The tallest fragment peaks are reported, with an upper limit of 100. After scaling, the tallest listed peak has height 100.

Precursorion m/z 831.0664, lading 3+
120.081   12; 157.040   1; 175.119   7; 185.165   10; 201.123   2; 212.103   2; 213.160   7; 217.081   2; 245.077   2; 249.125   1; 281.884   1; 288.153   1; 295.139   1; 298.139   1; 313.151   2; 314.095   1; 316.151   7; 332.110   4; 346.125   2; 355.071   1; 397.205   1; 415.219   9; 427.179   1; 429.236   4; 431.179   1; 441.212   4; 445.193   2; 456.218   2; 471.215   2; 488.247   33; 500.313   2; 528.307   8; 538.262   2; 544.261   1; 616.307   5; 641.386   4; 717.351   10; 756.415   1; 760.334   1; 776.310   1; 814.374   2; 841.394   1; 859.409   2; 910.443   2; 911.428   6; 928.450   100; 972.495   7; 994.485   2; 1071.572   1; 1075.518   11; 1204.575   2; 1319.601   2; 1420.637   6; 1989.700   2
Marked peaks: 175.12 y1, 488.25 y4, 616.31 y5, 717.35 y6, 928.45 y8, 1075.52 y9, 538.26 y9^2, 1319.60 y11, 1420.64 y12, 213.16 b2, 415.22 b4, 528.31 b5, 641.39 b6, 756.42 b7, 972.50 b9, 814.37 y7-NH3, 910.44 y8-H2O, 911.43 y8-NH3, 456.22 y8-NH3^2, 397.21 b4-H2O, 185.17 a2, 201.12 int(IS), 212.10 int(PN), 217.08 int(DT), 245.08 int(DE), 295.14 int(PNT-H2O), 298.14 int(ISD-H2O), 313.15 int(PNT), 316.15 int(ISD), 332.11 int(DTD), 346.13 int(TDE), 429.24 int(ISDI), 431.18 int(DTDV), 441.21 int(PNTQ), 445.19 int(IDTD), 120.08 imm(F)
Call: VISDIIDTDVTDEFPNTQPTDR (high)
Molecular formula: C106H167N27O42
Theoretical neutral mass: 2490.1762 Da
Mass error: +0.5 ppm
Protein: Uncharacterized protein LOC113501381 (LOC113501381, A0A7E5WCE1)
Protein positions: 23-44
Protein's organism: Trichoplusia ni
Measured neutral mass: 2490.177 Da
Order not fixed by the main ion series: V1-I2, S3-D4, T8-D9, D12-E13, P15-N16, P19-D21

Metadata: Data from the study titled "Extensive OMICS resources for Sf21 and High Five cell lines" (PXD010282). Organisms in this study: Spodoptera frugiperda and Trichoplusia ni. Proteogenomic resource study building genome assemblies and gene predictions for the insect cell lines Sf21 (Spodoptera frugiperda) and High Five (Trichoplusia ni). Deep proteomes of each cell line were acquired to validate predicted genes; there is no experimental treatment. The sample: strain: High Five; material: cells; extract: tryptic peptides, high pH reversed-phase prefractionated; method: MaxQuant Andromeda peak list, HCD FTMS. Digestion: trypsin. The software merged each recognised isotope cluster into one peak at charge 1.